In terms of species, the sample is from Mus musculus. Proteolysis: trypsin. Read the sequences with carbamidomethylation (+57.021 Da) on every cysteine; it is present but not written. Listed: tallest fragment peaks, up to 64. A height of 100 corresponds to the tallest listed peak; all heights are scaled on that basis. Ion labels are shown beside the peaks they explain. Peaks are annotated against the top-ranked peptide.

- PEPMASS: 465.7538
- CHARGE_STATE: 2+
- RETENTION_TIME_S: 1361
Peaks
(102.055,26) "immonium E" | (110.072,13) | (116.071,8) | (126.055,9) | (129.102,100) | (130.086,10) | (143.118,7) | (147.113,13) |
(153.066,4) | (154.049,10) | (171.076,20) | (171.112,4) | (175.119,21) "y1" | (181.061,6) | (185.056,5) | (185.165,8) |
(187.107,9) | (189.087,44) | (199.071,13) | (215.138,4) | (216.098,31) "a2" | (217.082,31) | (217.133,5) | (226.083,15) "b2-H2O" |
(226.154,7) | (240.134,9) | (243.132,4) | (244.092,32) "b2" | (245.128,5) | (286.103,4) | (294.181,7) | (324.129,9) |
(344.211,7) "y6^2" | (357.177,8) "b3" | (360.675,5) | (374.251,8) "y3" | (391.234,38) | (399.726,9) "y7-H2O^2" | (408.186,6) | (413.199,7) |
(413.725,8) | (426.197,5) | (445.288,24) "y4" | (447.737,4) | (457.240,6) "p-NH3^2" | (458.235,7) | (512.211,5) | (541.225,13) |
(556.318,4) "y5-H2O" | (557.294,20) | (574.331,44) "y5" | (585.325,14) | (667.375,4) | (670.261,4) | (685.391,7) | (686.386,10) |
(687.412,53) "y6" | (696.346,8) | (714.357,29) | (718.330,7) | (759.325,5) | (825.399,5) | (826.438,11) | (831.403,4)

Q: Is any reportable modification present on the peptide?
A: No modifications to list.

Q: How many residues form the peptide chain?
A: It has 8 residues.

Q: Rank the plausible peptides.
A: NELEAAKR (prob. 99%)

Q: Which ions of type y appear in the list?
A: y1, y3, y4, y5 and y6.

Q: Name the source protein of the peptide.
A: Solute carrier family 22, member 30 (Slc22a30, Q96LX3), residues 326 to 333 (not unique: other genes encoding it, 1).

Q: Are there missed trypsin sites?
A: The sequence shows 1: after K7.